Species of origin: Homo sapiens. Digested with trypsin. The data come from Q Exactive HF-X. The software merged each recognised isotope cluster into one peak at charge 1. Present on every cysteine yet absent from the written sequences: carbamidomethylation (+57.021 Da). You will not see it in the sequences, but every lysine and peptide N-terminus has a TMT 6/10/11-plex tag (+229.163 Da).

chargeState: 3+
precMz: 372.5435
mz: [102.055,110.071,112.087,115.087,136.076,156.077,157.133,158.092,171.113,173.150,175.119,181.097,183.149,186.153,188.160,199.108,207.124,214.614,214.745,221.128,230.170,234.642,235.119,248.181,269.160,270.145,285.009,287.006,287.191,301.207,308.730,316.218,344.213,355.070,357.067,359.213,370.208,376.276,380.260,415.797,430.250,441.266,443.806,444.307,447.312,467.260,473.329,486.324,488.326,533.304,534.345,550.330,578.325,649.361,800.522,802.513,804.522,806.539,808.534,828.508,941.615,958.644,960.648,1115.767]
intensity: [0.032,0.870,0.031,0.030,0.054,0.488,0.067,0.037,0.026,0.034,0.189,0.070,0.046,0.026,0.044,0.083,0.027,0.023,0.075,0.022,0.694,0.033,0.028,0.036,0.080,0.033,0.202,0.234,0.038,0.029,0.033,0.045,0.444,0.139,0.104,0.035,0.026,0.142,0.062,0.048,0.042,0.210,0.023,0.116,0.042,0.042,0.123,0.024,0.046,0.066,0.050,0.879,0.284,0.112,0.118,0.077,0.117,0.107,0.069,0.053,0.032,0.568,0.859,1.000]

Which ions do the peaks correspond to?
- y1 +H, 156.08
- y2 +I, 269.16
- y3 +T, 370.21
- y4 +P, 467.26
- b1 +N, 344.21
- b2 +P, 441.27
- b3 +H, 578.33
- b4 +A, 649.36
- a1, 316.22
- a3, 550.33
- internal-APT, 270.15
- imm(H), 110.07
- cleaved tag, 230.17

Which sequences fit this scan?
NPHAPTIH, probability 99%

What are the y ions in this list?
y1, y2, y3 and y4.

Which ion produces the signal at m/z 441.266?
For m/z 441.266, the assignment is b2: the first 2 residues (NP), charge 1+.